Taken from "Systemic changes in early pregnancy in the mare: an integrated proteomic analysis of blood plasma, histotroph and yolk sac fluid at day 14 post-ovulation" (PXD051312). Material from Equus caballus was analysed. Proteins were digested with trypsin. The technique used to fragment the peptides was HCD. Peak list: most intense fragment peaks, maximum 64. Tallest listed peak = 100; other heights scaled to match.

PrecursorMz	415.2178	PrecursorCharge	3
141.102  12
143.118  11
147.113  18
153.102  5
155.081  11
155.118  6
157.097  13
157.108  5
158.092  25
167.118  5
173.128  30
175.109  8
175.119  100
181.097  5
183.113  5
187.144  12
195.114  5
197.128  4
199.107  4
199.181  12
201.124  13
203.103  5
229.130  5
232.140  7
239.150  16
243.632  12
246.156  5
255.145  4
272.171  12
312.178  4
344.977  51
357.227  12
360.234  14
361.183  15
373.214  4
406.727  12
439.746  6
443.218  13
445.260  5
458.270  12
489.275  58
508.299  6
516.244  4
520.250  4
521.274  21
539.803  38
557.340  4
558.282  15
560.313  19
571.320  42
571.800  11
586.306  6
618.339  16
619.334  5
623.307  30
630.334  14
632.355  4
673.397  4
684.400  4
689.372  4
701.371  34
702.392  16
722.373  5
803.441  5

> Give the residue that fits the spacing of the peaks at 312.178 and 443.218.
It works out to 131.040, which fits methionine (M) (residue mass 131.040).

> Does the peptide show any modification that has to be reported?
Yes, it is modified: oxidation on M7.

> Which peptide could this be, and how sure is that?
TTVRVPM[Oxidation]MHR (almost certain)

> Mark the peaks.
157.108 (y1-H2O+), 158.092 (y1-NH3+), 175.109 (a2+), 175.119 (y1+), 203.103 (b2+), 312.178 (y2+), 357.227 (internal TVR), 443.218 (y3+), 458.270 (b4+), 489.275 (y8-CH4SO++), 521.274 (y8++), 539.803 (y9-CH4SO++), 557.340 (b5+), 571.800 (y9++), 623.307 (y5-CH4SO+), 722.373 (y6-CH4SO+)

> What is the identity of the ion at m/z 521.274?
Assignment for m/z 521.274: y8++, i.e. the last 8 residues (VRVPMMHR), charge 2+.

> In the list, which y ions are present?
y1, y2, y3, y8 and y9.

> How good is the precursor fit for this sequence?
From the calculated m/z, 415.2181, an error of -0.8 ppm follows.

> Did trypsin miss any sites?
Uncut after R4; total 1.